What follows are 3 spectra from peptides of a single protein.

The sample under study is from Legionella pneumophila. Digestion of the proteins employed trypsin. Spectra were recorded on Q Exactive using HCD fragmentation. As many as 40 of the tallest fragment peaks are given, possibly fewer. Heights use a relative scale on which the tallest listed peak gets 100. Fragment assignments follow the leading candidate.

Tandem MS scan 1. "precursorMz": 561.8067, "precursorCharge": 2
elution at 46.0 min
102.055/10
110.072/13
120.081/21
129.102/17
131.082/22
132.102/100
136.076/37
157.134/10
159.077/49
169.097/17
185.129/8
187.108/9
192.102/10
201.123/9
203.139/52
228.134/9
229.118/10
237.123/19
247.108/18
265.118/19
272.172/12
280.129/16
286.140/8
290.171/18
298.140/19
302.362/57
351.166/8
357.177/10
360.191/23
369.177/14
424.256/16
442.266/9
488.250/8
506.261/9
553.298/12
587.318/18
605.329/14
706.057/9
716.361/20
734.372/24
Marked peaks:
- y1, 132.10
- y2, 203.14
- y3, 290.17
- b2, 265.12
- b5, 506.26
- b6, 605.33
- b7, 734.37
- y2-H2O, 185.13
- b2-H2O, 247.11
- b3-H2O, 360.19
- b5-H2O, 488.25
- b6-H2O, 587.32
- b7-H2O, 716.36
- a2, 237.12
- precursor-NH3++, 553.30
- internal SA-CO, 131.08
- internal SA, 159.08
- internal VS-H2O, 169.10
- internal VS, 187.11
- internal VE-CO, 201.12
- internal AGV, 228.13
- internal VE, 229.12
- internal GVE, 286.14
- internal AGVE, 357.18
- imm. E, 102.06
- imm. Y, 136.08
Top hit: YTLAGVEVSAL
How sure: very high, 99%

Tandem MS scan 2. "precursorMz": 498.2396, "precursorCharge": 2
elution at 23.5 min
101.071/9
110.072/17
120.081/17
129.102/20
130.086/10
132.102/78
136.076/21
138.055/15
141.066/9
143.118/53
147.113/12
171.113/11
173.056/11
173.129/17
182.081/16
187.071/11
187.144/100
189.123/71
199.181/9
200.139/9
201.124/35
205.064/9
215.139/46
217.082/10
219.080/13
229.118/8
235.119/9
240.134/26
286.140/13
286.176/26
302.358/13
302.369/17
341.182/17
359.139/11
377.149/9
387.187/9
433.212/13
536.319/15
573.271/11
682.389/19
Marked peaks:
- y1, 132.10
- y2, 189.12
- b2, 215.14
- b3, 286.18
- b4, 433.21
- y2-H2O, 171.11
- y3-H2O, 286.14
- y4-H2O, 387.19
- b6-H2O, 573.27
- a2, 187.14
- internal DG, 173.06
- internal M[Oxidation]G, 205.06
- internal TD, 217.08
- internal AM[Oxidation], 219.08
- internal AM[Oxidation]GT, 377.15
Top hit: TIAM[Oxidation]GTTDGL
How sure: very high, 99%

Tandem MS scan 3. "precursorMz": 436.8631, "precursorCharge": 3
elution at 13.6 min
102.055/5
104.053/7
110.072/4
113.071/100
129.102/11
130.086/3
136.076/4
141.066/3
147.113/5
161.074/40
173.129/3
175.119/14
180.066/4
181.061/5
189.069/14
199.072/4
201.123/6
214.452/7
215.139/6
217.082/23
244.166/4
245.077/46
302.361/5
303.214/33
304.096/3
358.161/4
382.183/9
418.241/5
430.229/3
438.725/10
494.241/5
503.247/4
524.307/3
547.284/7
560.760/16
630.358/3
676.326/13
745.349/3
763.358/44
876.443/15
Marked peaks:
- y1, 175.12
- y2, 303.21
- y3, 418.24
- y4, 547.28
- y5, 676.33
- y6, 763.36
- y6++, 382.18
- y7, 876.44
- y7++, 438.73
- y8++, 503.25
- y9++, 560.76
- b2, 189.07
- b3, 304.10
- y6-H2O, 745.35
- y8-H2O++, 494.24
- a2, 161.07
- internal LS-CO, 173.13
- internal SE-H2O, 199.07
- internal LS, 201.12
- internal SE, 217.08
- internal DE, 245.08
- internal DEL, 358.16
- imm. E, 102.06
- imm. M, 104.05
Top hit: GMDELSEEDKR
How sure: very high, 99%

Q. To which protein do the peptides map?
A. ATP synthase subunit beta (atpD, Q5ZRA1).

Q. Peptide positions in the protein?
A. TIAMGTTDGL (52-61), YTLAGVEVSAL (246-256), GMDELSEEDKR (377-387).

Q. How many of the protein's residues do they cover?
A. They account for 32 of the protein's 458 residues (7%).